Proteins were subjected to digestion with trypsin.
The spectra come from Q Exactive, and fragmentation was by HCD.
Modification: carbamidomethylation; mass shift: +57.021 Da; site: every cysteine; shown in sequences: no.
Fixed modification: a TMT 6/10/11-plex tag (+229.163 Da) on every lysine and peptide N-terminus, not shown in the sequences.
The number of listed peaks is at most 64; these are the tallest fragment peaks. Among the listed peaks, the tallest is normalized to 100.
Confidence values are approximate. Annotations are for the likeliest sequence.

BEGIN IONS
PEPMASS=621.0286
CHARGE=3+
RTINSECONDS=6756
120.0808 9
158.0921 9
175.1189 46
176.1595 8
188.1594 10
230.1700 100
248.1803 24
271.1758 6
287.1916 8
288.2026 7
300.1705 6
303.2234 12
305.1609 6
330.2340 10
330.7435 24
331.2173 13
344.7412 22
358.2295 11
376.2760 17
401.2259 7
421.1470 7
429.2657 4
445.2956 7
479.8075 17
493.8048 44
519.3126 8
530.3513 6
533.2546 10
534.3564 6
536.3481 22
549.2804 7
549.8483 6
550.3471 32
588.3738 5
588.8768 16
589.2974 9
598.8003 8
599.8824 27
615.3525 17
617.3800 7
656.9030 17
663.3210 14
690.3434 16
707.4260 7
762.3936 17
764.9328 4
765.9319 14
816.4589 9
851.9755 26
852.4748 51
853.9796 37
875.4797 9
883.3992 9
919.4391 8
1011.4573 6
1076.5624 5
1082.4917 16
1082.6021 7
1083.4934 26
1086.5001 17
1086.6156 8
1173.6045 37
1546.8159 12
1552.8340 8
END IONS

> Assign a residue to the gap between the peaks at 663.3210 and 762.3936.
Observed difference: 99.0726. Matching residue: valine (V). Residue mass: 99.0684.

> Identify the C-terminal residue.
The residue is arginine (R).

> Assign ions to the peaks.
y1-NH3 (158.0921), y1 (175.1189), cleaved tag (230.1700), y2-NH3 (271.1758), y2 (288.2026), a1 (303.2234), b1 (331.2173), b2^2 (344.7412), b5^2 (493.8048), y4 (549.2804), b6^2 (550.3471), b7^2 (599.8824), prec-NH3^3 (615.3525), b8^2 (656.9030), y5 (663.3210), b9^2 (707.4260), y6 (762.3936), y11^2 (765.9319), y7 (875.4797), y10 (1173.6045)

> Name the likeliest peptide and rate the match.
TKPSNLVNTCIR, 99%

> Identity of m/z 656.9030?
m/z 656.9030 is assigned as b8^2, that is, the first 8 residues (TKPSNLVN), charge 2+.